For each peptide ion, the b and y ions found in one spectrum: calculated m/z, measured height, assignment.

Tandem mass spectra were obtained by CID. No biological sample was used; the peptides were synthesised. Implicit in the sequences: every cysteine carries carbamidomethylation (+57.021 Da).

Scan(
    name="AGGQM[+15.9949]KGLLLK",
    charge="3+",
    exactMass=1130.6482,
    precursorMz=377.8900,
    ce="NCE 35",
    ions=[(129.0659, 50, "b2"), (147.1128, 10, "y1"), (409.7621, 20, "y7++"), (436.7366, 20, "b9++"), (486.3650, 10, "y4"), (493.2786, 20, "b10++"), (502.3021, 549, "y9++"), (530.8128, 999, "y10++"), (543.3865, 20, "y5")]
)

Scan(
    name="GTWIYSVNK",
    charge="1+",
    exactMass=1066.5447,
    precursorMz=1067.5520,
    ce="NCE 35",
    ions=[(345.1557, 100, "b3"), (360.2242, 120, "y3"), (447.2562, 589, "y4"), (458.2398, 180, "b4"), (610.3195, 999, "y5"), (621.3031, 150, "b5"), (708.3351, 150, "b6"), (723.4036, 390, "y6"), (807.4036, 120, "b7"), (909.4828, 290, "y7"), (921.4465, 40, "b8"), (1010.5306, 20, "y8")]
)

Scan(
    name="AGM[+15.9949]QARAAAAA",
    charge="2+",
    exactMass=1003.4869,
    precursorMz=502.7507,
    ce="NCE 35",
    ions=[(161.0921, 30, "y2"), (232.1292, 30, "y3"), (387.1898, 50, "b8++"), (422.7083, 500, "b9++"), (438.7214, 40, "y9++"), (458.2269, 999, "b10++"), (467.2322, 120, "y10++"), (475.1969, 170, "b5"), (530.3045, 30, "y6"), (601.3416, 20, "y7"), (631.2980, 30, "b6"), (702.3351, 30, "b7"), (729.4002, 20, "y8"), (773.3723, 80, "b8"), (844.4094, 160, "b9")]
)

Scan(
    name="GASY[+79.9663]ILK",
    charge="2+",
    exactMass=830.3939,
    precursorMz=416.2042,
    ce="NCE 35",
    ions=[(129.0659, 130, "b2"), (147.1128, 110, "y1"), (216.0979, 140, "b3"), (260.1969, 120, "y2"), (352.1750, 350, "y5++"), (373.2809, 110, "y3"), (387.6935, 330, "y6++"), (459.1275, 20, "b4"), (572.2116, 70, "b5"), (616.3106, 150, "y4"), (685.2957, 240, "b6"), (703.3426, 999, "y5")]
)

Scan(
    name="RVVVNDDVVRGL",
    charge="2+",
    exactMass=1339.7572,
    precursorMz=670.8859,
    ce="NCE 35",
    ions=[(345.2245, 41, "y3"), (355.2452, 68, "b3"), (399.7089, 14, "b7++"), (444.2929, 41, "y4"), (454.3136, 55, "b4"), (498.7773, 55, "b9++"), (543.3613, 958, "y5"), (568.3566, 192, "b5"), (576.8278, 575, "b10++"), (592.8353, 55, "y11++"), (605.3386, 178, "b11++"), (658.3882, 520, "y6"), (683.3835, 684, "b6"), (773.4152, 41, "y7"), (798.4105, 999, "b7"), (887.4581, 55, "y8"), (897.4789, 192, "b8"), (986.5266, 55, "y9"), (996.5472, 192, "b9"), (1085.5950, 82, "y10"), (1184.6633, 96, "y11")]
)

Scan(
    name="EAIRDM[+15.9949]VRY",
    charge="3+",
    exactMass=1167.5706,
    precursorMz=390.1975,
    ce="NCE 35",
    ions=[(182.0812, 40, "y1"), (219.1290, 20, "y3++"), (292.6467, 20, "y4++"), (293.1532, 10, "b5++"), (338.1823, 110, "y2"), (350.1602, 100, "y5++"), (428.2107, 999, "y6++"), (437.2507, 200, "y3"), (484.7527, 140, "y7++"), (494.2556, 10, "b8++"), (699.3130, 50, "y5")]
)

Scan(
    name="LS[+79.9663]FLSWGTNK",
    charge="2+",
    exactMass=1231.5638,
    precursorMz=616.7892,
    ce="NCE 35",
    ions=[(261.1557, 90, "y2"), (281.0897, 110, "b2"), (303.1557, 20, "y5++"), (346.6718, 20, "y6++"), (362.2034, 110, "y3"), (403.2138, 50, "y7++"), (419.2249, 549, "y4"), (428.1581, 130, "b3"), (476.7480, 90, "y8++"), (541.2422, 320, "b4"), (560.2472, 190, "y9++"), (605.3042, 589, "y5"), (628.2742, 30, "b5"), (692.3362, 999, "y6"), (805.4203, 260, "y7"), (814.3535, 50, "b6"), (871.3750, 30, "b7"), (952.4887, 270, "y8"), (972.4227, 50, "b8"), (1086.4656, 120, "b9"), (1119.4871, 50, "y9")]
)

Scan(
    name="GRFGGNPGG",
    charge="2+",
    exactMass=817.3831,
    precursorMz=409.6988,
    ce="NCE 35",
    ions=[(214.1299, 10, "b2"), (230.1135, 669, "y3"), (344.1565, 140, "y4"), (372.1828, 999, "b8++"), (401.1779, 130, "y5"), (475.2412, 20, "b5"), (589.2841, 619, "b6"), (605.2678, 20, "y7")]
)

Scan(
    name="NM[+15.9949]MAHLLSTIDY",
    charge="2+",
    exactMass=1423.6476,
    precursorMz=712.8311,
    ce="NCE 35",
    ions=[(262.0856, 50, "b2"), (297.1081, 260, "y2"), (357.6567, 20, "b6++"), (393.1261, 10, "b3"), (410.1922, 90, "y3"), (414.1988, 20, "b7++"), (457.7148, 20, "b8++"), (464.1632, 20, "b4"), (481.2531, 20, "y8++"), (508.2386, 160, "b9++"), (511.2399, 80, "y4"), (564.7806, 260, "b10++"), (598.2719, 240, "y5"), (601.2221, 30, "b5"), (622.2941, 999, "b11++"), (655.8096, 20, "y11++"), (824.4400, 40, "y7"), (827.3903, 619, "b7"), (914.4222, 230, "b8"), (961.4989, 30, "y8"), (1015.4700, 230, "b9"), (1032.5360, 20, "y9"), (1128.5540, 370, "b10"), (1163.5765, 40, "y10"), (1243.5809, 40, "b11")]
)

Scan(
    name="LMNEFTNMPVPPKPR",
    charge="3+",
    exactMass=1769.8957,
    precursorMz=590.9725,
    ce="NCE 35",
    ions=[(245.1318, 40, "b2"), (297.6897, 50, "y5++"), (359.1747, 10, "b3"), (395.7503, 20, "y7++"), (461.2706, 20, "y8++"), (488.2173, 40, "b4"), (497.3195, 20, "y4"), (518.2921, 40, "y9++"), (568.8159, 120, "y10++"), (635.2858, 20, "b5"), (642.3501, 210, "y11++"), (706.8714, 100, "y12++"), (763.8928, 999, "y13++"), (790.4934, 20, "y7"), (798.8993, 10, "b14++"), (829.4131, 80, "y14++"), (921.5339, 10, "y8")]
)